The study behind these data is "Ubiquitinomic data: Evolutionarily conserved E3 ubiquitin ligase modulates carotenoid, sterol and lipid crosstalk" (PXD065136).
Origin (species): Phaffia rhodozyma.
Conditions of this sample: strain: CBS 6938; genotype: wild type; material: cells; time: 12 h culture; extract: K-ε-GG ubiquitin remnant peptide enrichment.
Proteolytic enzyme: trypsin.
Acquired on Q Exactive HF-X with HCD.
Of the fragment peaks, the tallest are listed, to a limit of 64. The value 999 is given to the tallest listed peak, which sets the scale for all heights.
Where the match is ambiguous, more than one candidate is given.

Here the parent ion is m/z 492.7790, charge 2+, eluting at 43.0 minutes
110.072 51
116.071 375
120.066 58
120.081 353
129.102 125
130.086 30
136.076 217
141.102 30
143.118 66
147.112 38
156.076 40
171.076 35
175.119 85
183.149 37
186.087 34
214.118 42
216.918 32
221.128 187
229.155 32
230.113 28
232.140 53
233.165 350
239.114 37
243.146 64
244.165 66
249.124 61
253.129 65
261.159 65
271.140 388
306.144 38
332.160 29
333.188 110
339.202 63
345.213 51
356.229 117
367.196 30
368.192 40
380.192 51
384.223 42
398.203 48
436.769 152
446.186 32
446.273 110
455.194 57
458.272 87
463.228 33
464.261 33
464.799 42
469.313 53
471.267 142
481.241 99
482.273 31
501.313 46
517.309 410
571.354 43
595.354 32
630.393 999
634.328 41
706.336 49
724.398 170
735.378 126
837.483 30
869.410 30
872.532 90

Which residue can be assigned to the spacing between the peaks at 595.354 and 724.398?
A difference of 129.044 is observed; it matches glutamate (E), residue mass 129.043.

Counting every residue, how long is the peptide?
8 residues in total.

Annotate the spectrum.
147.112 is y1 | 244.165 is y2 | 345.213 is y3 | 482.273 is y4 | 595.354 is y5 | 724.398 is y6 | 837.483 is y7 | 261.159 is b2 | 129.102 is y1-H2O | 130.086 is y1-NH3 | 464.261 is y4-H2O | 243.146 is b2-H2O | 233.165 is a2 | 380.192 is int. EIH | 481.241 is int. EIHT | 110.072 is Imm-H | 120.081 is Imm-F

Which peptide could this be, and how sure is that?
- FIEIHTPK, probability 0.99

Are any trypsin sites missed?
No, none.

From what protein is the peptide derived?
Aspartate--tRNA ligase, cytoplasmic (A0A0F7SGA7), residues 271 to 278.